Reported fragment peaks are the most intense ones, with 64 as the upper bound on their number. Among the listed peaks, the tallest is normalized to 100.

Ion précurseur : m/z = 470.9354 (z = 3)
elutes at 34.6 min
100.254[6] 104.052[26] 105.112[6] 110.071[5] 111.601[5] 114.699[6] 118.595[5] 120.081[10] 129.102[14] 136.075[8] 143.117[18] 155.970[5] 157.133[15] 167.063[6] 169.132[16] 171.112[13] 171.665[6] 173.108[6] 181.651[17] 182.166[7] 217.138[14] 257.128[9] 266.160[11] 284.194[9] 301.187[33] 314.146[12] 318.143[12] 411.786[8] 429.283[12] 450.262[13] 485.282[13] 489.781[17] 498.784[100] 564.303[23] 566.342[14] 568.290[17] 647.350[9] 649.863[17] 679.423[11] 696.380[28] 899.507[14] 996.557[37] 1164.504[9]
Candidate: IGIMPGYIHKPGK
Posterior probability: 99%
Chemical formula: C66H107N17O15S; Share of listed intensity explained: 65%; Backbone bonds with an ion: 8 of 12; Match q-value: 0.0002; Order not shown by the fragments: I1-G2, G6-Y7, P11-K13
Fragment annotation: 498.784 [y9²⁺] | 996.557 [y9] | 301.187 [y3] | 696.380 [internal PGYIHK] | 104.052 [imm M] | 564.303 [y10²⁺] | 143.117 [a2] | 568.290 [internal PGYIH] | 566.342 [y5] | 129.102 [y1-H2O] | 899.507 [y8] | 171.112 [b2] | 450.262 [y8²⁺] | 429.283 [y4] | 318.143 [internal PGY] | 266.160 [internal HK] | 679.423 [y6] | 284.194 [b3] | 136.075 [imm Y] | 110.071 [imm H]

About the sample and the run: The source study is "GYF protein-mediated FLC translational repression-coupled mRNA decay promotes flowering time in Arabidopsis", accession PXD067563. This sample is of Arabidopsis thaliana origin. Experimental condition: material: seedlings; time: 1 week old; genotype: wild type; treatment: GFP-Trap pull-down; extract: GFP-Trap immunoprecipitate, on-bead digest. Proteins were cut into peptides with trypsin. MS instrument: Orbitrap Eclipse | fragmentation: HCD.